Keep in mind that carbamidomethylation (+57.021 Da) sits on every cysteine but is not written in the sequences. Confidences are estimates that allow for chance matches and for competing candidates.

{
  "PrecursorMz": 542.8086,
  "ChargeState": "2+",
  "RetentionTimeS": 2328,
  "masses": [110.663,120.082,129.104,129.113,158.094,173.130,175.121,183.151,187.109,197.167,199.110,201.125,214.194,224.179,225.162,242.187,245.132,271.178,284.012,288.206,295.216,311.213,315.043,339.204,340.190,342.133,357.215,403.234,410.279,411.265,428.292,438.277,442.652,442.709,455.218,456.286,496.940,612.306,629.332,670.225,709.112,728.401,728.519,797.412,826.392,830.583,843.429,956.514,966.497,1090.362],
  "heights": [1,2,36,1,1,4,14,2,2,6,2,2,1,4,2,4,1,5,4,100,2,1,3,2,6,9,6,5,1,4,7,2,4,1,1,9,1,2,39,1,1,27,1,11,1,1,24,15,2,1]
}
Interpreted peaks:
175.121	y1 +R
288.206	y2 +L
403.234	y3 +D
629.332	y5 +PE
728.401	y6 +V
843.429	y7 +D
956.514	y8 +L
242.187	b2 +KL
357.215	b3 +D
456.286	b4 +V
797.412	b7 +PED
158.094	y1-NH3
271.178	y2-NH3
612.306	y5-NH3
224.179	b2-H2O
225.162	b2-NH3
339.204	b3-H2O
340.190	b3-NH3
438.277	b4-H2O
214.194	a2
428.292	a4
342.133	internal PED
455.218	internal PEDL
Call: KLDVPEDLR
Probability: 99%
Chemical formula: C47H81N13O16 | Mass error: +9.4 ppm | Intensity explained: 77% | Measured neutral mass: 1083.603 Da

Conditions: Species of origin: Homo sapiens. Fragmentation = HCD.